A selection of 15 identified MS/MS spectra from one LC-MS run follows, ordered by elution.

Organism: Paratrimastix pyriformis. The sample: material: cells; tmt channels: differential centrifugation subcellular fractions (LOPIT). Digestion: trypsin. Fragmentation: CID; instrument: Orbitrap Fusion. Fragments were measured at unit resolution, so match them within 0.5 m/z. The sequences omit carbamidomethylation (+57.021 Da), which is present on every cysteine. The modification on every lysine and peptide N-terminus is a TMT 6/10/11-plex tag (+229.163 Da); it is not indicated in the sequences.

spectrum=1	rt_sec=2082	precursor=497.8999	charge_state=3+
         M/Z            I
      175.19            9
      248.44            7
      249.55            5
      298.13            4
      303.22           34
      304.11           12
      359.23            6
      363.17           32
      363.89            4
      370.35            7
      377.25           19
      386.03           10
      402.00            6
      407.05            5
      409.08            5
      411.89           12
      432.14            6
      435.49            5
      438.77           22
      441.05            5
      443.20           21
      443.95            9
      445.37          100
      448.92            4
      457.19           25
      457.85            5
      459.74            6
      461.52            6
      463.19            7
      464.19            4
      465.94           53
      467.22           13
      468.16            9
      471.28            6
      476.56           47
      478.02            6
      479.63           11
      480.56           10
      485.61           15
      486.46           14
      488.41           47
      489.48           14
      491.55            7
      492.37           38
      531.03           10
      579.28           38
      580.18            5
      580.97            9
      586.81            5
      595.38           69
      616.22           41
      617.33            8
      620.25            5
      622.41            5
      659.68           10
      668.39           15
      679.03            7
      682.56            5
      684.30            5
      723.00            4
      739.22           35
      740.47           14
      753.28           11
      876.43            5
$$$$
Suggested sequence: EEQHCFEQR
Match confidence: secure
Lower-ranked matches: none close
Modifications: only the fixed ones
Elemental formula: C59[13C]4H95N18[15N]O21S
Precursor neutral mass: 1490.678 Da
Annotated peaks: 175.19 is y1; 303.22 is y2; 359.23 is b1; 370.35 is y5++; 377.25 is b4++; 432.14 is y3; 438.77 is y6++; 457.19 is b5++; 488.41 is b2; 489.48 is b2 M+1; 531.03 is b6++; 579.28 is y4; 580.18 is y4 M+1; 595.38 is b7++; 616.22 is b3; 617.33 is b3 M+1; 659.68 is b8++; 739.22 is y5; 753.28 is b4; 876.43 is y6

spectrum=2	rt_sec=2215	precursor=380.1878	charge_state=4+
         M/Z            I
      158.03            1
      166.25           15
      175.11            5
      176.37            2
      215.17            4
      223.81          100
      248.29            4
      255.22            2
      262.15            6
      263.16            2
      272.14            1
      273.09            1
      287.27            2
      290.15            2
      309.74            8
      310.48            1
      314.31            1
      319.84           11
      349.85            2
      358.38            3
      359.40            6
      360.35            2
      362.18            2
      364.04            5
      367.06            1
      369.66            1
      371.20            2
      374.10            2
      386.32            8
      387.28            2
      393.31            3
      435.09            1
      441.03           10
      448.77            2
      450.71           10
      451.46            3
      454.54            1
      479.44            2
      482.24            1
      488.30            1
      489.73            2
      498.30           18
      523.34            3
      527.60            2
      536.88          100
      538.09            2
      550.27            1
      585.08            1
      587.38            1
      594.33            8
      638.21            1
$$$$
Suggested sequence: GVHDFDGDDRR
Match confidence: secure
Lower-ranked matches: none close
Modifications: only the fixed ones
Elemental formula: C60[13C]4H97N20[15N]O22
Precursor neutral mass: 1516.722 Da
Annotated peaks: 166.25 is y2++; 175.11 is y1; 223.81 is y3++; 262.15 is b3++; 309.74 is y5++; 319.84 is b4++; 386.32 is b2; 387.28 is b2 M+1; 393.31 is b5++; 441.03 is y7++; 450.71 is b6++; 479.44 is b7++; 498.30 is y8++; 523.34 is b3; 536.88 is b8++; 594.33 is b9++

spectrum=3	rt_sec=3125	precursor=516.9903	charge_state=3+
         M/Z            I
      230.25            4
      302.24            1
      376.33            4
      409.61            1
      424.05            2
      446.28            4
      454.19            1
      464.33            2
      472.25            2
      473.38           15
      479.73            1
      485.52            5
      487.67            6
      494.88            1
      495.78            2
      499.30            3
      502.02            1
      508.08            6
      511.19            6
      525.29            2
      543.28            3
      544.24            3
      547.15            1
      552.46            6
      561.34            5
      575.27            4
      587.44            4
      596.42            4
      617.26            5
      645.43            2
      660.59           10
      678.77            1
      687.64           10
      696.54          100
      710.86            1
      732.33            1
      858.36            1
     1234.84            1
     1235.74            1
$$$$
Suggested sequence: SEEQLKK
Match confidence: secure
Lower-ranked matches: none close
Modifications: only the fixed ones
Elemental formula: C60[13C]12H124N13[15N]3O20
Precursor neutral mass: 1547.949 Da
Annotated peaks: 376.33 is y1; 424.05 is y3++; 446.28 is b2; 487.67 is y4++; 511.19 is p-H2O+++; 552.46 is y5++; 575.27 is b3; 587.44 is b6++; 617.26 is y6++

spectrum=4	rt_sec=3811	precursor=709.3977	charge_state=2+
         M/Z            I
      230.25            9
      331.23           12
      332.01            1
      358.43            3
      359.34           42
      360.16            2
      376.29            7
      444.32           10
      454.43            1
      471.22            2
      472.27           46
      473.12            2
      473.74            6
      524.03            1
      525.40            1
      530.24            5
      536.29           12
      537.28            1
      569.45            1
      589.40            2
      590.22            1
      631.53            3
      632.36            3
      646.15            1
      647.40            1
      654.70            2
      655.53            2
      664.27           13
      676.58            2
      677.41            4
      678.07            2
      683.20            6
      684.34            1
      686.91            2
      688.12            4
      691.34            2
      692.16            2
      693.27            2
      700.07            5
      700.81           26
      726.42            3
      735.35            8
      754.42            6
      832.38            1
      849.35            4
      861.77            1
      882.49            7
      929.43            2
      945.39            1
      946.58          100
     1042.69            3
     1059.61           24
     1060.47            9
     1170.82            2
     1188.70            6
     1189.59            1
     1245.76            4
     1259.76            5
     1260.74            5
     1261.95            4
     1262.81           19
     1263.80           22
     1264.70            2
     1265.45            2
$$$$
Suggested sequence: ELPNAQCK
Match confidence: secure
Lower-ranked matches: none close
Modifications: only the fixed ones
Elemental formula: C55[13C]8H106N14[15N]2O18S
Precursor neutral mass: 1416.781 Da
Annotated peaks: 331.23 is a1; 359.34 is b1; 360.16 is b1 M+1; 376.29 is y1; 444.32 is a2; 472.27 is b2; 473.12 is b2 M+1; 473.74 is y6++; 530.24 is y7++; 536.29 is y2; 537.28 is y2 M+1; 664.27 is y3; 726.42 is a5; 735.35 is y4; 754.42 is b5; 849.35 is y5; 882.49 is b6; 929.43 is y6-NH3; 946.58 is y6; 1059.61 is y7; 1060.47 is y7 M+1

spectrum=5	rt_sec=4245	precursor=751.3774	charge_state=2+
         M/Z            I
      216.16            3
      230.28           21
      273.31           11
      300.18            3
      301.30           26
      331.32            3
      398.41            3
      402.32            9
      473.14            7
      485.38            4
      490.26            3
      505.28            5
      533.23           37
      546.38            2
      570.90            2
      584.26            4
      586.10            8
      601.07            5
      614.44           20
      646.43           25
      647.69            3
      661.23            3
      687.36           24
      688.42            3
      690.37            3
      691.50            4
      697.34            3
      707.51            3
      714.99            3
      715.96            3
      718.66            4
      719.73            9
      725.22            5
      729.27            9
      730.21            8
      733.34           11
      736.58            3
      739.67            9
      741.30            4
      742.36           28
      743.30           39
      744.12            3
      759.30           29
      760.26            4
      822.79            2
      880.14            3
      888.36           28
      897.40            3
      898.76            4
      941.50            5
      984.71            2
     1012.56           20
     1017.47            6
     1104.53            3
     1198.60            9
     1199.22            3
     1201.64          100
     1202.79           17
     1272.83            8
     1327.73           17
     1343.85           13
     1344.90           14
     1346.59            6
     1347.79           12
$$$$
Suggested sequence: APSEEPTAWER
Match confidence: secure
Lower-ranked matches: none close
Modifications: only the fixed ones
Elemental formula: C63[13C]4H101N16[15N]O22
Precursor neutral mass: 1500.740 Da
Annotated peaks: 273.31 is a1; 301.30 is b1; 398.41 is b2; 485.38 is b3; 490.26 is y3; 614.44 is b4; 759.30 is y6; 760.26 is y6 M+1; 888.36 is y7; 941.50 is b7; 1012.56 is b8; 1017.47 is y8; 1104.53 is y9; 1198.60 is b9; 1201.64 is y10; 1202.79 is y10 M+1; 1327.73 is b10

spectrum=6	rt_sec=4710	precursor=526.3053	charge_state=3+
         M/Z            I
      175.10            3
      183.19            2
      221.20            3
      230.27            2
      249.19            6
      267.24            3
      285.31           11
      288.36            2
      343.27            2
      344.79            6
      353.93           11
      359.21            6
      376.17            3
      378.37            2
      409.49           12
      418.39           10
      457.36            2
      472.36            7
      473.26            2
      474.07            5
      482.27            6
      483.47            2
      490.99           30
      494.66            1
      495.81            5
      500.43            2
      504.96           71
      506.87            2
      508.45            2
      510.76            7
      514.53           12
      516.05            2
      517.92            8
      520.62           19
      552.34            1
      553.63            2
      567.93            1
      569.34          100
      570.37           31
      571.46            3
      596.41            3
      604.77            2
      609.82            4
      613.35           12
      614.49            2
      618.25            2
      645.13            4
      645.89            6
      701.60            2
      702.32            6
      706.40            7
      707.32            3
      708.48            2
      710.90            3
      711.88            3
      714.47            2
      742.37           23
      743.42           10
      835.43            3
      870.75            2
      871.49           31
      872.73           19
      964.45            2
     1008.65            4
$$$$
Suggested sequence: INGVEEHPLALR
Match confidence: secure
Lower-ranked matches: none close
Modifications: only the fixed ones
Elemental formula: C67[13C]4H118N19[15N]O20
Precursor neutral mass: 1575.894 Da
Annotated peaks: 175.10 is y1; 285.31 is y5++; 343.27 is b1; 353.93 is y6++; 359.21 is y3; 409.49 is y7-H2O++; 418.39 is y7++; 472.36 is y4; 473.26 is y4 M+1; 504.96 is b7++; 520.62 is p-H2O+++; 569.34 is y5; 570.37 is y5 M+1; 596.41 is b4-NH3; 609.82 is b9++; 613.35 is b4; 614.49 is b4 M+1; 706.40 is y6; 707.32 is y6 M+1; 742.37 is b5; 743.42 is b5 M+1; 835.43 is y7; 871.49 is b6; 964.45 is y8; 1008.65 is b7

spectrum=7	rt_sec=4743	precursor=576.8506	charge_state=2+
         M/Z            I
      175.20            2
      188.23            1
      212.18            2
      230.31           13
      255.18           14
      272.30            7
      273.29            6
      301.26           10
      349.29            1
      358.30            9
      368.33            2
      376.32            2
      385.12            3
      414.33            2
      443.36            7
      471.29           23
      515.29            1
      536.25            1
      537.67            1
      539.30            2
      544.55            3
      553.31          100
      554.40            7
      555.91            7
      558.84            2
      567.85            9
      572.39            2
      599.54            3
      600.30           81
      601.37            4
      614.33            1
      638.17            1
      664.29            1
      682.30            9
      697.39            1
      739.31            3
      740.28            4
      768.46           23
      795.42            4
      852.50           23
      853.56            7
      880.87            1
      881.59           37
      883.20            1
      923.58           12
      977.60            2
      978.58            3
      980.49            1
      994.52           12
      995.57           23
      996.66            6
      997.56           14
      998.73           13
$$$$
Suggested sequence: AGIEPALPR
Match confidence: secure
Lower-ranked matches: none close
Modifications: only the fixed ones
Elemental formula: C49[13C]4H90N13[15N]O14
Precursor neutral mass: 1151.687 Da
Annotated peaks: 175.20 is y1; 255.18 is y2-NH3; 272.30 is y2; 301.26 is b1; 358.30 is b2; 385.12 is y3; 443.36 is a3; 471.29 is b3; 553.31 is y5; 554.40 is y5 M+1; 567.85 is p-H2O++; 600.30 is b4; 601.37 is b4 M+1; 682.30 is y6; 768.46 is b6; 795.42 is y7; 852.50 is y8; 881.59 is b7; 978.58 is b8

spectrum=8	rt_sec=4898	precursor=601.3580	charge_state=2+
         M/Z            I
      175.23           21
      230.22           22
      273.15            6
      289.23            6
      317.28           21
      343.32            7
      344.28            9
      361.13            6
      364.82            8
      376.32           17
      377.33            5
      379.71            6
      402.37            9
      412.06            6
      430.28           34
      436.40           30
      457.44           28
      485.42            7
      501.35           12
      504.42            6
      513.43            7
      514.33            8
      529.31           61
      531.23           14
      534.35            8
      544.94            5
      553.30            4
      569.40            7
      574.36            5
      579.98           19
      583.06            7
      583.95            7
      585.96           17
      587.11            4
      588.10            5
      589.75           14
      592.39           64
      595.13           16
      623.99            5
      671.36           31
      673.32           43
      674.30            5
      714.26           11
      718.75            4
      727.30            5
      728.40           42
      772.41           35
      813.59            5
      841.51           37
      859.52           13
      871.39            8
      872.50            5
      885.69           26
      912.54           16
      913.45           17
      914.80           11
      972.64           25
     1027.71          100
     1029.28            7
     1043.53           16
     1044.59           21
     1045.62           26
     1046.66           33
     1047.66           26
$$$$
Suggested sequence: SLVAAGLADR
Match confidence: secure
Lower-ranked matches: none close
Modifications: only the fixed ones
Elemental formula: C49[13C]4H93N14[15N]O16
Precursor neutral mass: 1200.701 Da
Annotated peaks: 175.23 is y1; 273.15 is y2-NH3; 289.23 is a1; 317.28 is b1; 361.13 is y3; 402.37 is a2; 430.28 is b2; 501.35 is a3; 529.31 is b3; 531.23 is y5; 592.39 is p-H2O++; 671.36 is b5; 673.32 is y7; 674.30 is y7 M+1; 728.40 is b6; 772.41 is y8; 813.59 is a7; 841.51 is b7; 912.54 is b8; 1027.71 is b9

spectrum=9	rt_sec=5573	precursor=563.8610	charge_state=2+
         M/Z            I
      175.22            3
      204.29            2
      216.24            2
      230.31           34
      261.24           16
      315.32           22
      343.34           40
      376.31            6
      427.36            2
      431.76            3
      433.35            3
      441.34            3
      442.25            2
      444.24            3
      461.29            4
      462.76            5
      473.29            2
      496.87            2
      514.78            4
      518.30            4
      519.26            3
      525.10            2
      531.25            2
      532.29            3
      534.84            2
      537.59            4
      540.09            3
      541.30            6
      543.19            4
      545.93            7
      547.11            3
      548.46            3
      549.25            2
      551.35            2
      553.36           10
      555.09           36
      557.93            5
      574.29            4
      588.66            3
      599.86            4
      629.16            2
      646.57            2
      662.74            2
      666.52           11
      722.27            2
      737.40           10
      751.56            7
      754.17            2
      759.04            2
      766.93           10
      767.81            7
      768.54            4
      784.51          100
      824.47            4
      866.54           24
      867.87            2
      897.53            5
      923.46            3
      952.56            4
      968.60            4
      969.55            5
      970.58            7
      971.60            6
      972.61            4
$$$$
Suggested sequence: LPLIASQR
Match confidence: secure
Lower-ranked matches: none close
Modifications: only the fixed ones
Elemental formula: C48[13C]4H92N13[15N]O13
Precursor neutral mass: 1125.707 Da
Annotated peaks: 175.22 is y1; 315.32 is a1; 343.34 is b1; 444.24 is y4-NH3; 461.29 is y4; 553.36 is b3; 555.09 is p-H2O++; 574.29 is y5; 666.52 is b4; 737.40 is b5; 784.51 is y7; 952.56 is b7

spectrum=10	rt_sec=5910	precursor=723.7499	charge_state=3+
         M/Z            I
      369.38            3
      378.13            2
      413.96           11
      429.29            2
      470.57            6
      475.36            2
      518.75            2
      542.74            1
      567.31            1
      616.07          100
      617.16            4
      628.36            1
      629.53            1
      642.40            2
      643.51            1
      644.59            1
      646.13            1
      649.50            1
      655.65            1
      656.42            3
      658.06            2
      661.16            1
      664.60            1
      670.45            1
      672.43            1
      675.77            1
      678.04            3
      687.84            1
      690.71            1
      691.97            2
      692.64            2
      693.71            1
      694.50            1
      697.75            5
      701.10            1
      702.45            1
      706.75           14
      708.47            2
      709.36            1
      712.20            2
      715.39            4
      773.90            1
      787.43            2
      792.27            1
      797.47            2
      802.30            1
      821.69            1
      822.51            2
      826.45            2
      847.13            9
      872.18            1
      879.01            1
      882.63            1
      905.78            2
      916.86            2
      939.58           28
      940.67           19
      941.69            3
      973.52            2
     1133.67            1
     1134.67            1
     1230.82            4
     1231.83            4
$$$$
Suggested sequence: AGAPTQALPPPAVVPGGAAAAR
Match confidence: probable
Lower-ranked matches: none close
Modifications: only the fixed ones
Elemental formula: C94[13C]4H162N27[15N]O27
Precursor neutral mass: 2168.228 Da
Annotated peaks: 413.96 is b7++; 616.07 is y14++ or b11++; 642.40 is b12-H2O++; 691.97 is b13-H2O++; 822.51 is y18++; 847.13 is b17-H2O++; 939.58 is y11 or b8

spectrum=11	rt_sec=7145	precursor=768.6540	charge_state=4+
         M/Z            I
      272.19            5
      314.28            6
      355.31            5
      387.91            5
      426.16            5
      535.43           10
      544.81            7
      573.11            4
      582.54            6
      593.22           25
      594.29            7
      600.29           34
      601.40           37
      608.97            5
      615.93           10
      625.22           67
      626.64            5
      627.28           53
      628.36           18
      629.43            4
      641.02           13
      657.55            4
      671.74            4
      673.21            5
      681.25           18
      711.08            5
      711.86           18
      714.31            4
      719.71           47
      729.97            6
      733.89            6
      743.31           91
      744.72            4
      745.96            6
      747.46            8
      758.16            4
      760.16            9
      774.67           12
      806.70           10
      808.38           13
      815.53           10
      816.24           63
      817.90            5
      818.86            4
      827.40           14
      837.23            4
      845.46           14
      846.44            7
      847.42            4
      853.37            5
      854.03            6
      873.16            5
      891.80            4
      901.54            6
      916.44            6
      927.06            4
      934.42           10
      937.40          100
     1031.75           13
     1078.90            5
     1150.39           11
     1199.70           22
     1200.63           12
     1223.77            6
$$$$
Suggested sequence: FTDPFPPRPHPLLGAPADAAFPEEPR
Match confidence: secure
Lower-ranked matches: none close
Modifications: only the fixed ones
Elemental formula: C141[13C]4H212N35[15N]O38
Precursor neutral mass: 3070.587 Da
Annotated peaks: 272.19 is y2; 314.28 is y5++; 387.91 is y6++; 593.22 is b3; 594.29 is b3 M+1; 600.29 is y11++; 601.40 is b14+++; 625.22 is b15+++; 627.28 is y5; 628.36 is y5 M+1; 681.25 is y19+++ or b17+++; 711.86 is b10++ or y14-H2O++; 719.71 is b18+++; 743.31 is b19+++; 760.16 is b11++; 774.67 is y6; 827.40 is y23+++ or y7-H2O; 845.46 is y7; 846.44 is y7 M+1; 873.16 is b13++; 901.54 is b14++; 934.42 is b6 or b24+++; 937.40 is b15++; 1031.75 is b7 or y9; 1078.90 is b18++; 1199.70 is y11; 1200.63 is y11 M+1

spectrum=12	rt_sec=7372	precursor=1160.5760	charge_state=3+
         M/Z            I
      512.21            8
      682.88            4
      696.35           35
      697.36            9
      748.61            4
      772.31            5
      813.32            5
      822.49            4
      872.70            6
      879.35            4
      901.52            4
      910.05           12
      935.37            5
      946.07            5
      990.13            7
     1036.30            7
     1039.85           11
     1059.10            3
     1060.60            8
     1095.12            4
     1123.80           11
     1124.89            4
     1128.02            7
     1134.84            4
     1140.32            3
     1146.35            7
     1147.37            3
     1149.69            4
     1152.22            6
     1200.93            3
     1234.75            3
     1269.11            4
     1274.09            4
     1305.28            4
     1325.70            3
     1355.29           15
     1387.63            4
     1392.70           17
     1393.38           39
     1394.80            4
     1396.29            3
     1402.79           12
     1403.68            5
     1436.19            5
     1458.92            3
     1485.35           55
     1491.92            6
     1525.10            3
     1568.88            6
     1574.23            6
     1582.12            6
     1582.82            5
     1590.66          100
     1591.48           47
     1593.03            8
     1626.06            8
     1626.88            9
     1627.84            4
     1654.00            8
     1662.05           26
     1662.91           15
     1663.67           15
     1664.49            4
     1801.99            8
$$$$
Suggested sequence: APNPYYNQWQVAPYRPAPTPQDMATAFR
Match confidence: secure
Lower-ranked matches: none close
Modifications: only the fixed ones
Elemental formula: C157[13C]4H232N41[15N]O43S
Precursor neutral mass: 3478.706 Da
Annotated peaks: 512.21 is b3; 696.35 is y6; 697.36 is y6 M+1; 772.31 is b5; 910.05 is y16++; 935.37 is b6; 1036.30 is y9; 1039.85 is b15++; 1059.10 is y19++; 1060.60 is y27+++; 1123.80 is b17++; 1152.22 is y20++; 1234.75 is y11; 1392.70 is b22++; 1402.79 is y13; 1403.68 is y13 M+1; 1436.19 is y24++; 1491.92 is b10; 1590.66 is b11 or y27++; 1662.05 is b12; 1662.91 is b12 M+1

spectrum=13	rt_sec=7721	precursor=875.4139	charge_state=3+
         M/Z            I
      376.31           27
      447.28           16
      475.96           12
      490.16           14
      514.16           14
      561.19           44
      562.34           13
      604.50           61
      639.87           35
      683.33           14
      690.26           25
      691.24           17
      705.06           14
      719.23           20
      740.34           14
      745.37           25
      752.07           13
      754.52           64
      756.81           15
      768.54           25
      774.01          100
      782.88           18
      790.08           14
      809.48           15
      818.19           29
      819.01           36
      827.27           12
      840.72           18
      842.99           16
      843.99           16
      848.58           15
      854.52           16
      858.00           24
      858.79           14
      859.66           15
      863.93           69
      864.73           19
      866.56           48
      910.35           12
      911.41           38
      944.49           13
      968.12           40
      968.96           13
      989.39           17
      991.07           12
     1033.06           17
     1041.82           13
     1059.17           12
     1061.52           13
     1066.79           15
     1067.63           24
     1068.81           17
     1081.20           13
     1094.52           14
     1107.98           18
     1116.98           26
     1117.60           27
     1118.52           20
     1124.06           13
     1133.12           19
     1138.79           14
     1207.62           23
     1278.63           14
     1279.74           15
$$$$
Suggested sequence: FGDACEANLAQTGALWEAEDAR
Match confidence: probable
Lower-ranked matches: none close
Modifications: only the fixed ones
Elemental formula: C109[13C]4H171N30[15N]O39S
Precursor neutral mass: 2623.220 Da
Annotated peaks: 490.16 is y4; 561.19 is y5; 562.34 is y5 M+1; 604.50 is b9++; 639.87 is b10++; 690.26 is y6; 754.52 is b12++; 774.01 is b13-H2O++; 782.88 is b13++; 968.12 is b16++; 989.39 is y8; 1059.17 is b18-H2O++; 1094.52 is b8; 1117.60 is y10; 1118.52 is y10 M+1; 1207.62 is b9; 1278.63 is b10

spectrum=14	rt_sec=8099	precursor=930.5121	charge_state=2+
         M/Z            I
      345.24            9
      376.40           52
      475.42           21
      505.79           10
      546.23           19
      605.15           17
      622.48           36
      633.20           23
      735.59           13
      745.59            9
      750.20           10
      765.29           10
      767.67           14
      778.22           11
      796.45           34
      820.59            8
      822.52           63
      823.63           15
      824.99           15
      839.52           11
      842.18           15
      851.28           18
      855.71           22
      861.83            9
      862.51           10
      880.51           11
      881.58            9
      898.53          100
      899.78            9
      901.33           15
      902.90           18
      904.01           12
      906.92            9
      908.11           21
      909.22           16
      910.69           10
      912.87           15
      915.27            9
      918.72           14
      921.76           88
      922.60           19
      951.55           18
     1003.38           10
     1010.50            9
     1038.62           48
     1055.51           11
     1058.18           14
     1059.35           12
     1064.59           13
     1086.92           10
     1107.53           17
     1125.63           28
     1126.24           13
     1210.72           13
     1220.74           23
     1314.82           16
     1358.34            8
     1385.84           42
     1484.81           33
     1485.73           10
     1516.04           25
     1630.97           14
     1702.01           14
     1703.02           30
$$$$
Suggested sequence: DSNSYLESLFVK
Match confidence: secure
Lower-ranked matches: none close
Modifications: only the fixed ones
Elemental formula: C79[13C]8H136N16[15N]2O26
Precursor neutral mass: 1859.010 Da
Annotated peaks: 345.24 is b1; 376.40 is y1; 475.42 is y2; 546.23 is b3; 622.48 is y3; 633.20 is b4; 735.59 is y4; 796.45 is b5; 822.52 is y5; 823.63 is y5 M+1; 921.76 is p-H2O++; 951.55 is y6; 1038.62 is b7; 1064.59 is y7; 1107.53 is b8-H2O; 1125.63 is b8; 1210.72 is y8-NH3 or a9; 1220.74 is b9-H2O; 1314.82 is y9; 1385.84 is b10; 1484.81 is b11; 1485.73 is b11 M+1; 1516.04 is y11

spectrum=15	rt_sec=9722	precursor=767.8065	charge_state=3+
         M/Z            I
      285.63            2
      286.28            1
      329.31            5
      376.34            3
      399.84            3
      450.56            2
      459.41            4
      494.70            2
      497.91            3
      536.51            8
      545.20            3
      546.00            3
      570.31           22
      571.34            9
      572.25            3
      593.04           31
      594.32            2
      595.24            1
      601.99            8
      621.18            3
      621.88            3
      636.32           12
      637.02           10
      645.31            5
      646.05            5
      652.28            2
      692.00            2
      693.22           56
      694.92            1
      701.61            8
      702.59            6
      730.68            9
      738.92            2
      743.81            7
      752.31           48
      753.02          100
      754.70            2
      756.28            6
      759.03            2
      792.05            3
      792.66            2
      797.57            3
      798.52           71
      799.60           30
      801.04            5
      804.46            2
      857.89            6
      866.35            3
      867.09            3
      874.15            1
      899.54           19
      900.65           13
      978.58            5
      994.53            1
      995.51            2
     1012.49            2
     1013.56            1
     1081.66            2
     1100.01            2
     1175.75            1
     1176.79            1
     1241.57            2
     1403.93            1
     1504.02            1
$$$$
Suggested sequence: VPPAPLLATLSLTPMPPK
Match confidence: secure
Lower-ranked matches: none close
Modifications: only the fixed ones
Elemental formula: C103[13C]8H187N21[15N]2O26S
Precursor neutral mass: 2300.398 Da
Annotated peaks: 329.31 is b1; 376.34 is y1; 399.84 is y5++; 536.51 is b9-H2O++; 570.31 is y3; 571.34 is y3 M+1; 593.04 is b10-H2O++; 601.99 is b10++; 636.32 is b11-H2O++; 693.22 is y11++ or b12-H2O++; 701.61 is y4; 752.31 is b13++; 792.05 is b14-H2O++; 798.52 is y5; 799.60 is y5 M+1; 801.04 is b14++; 899.54 is y6; 900.65 is y6 M+1; 1081.66 is y8-H2O; 1504.02 is b13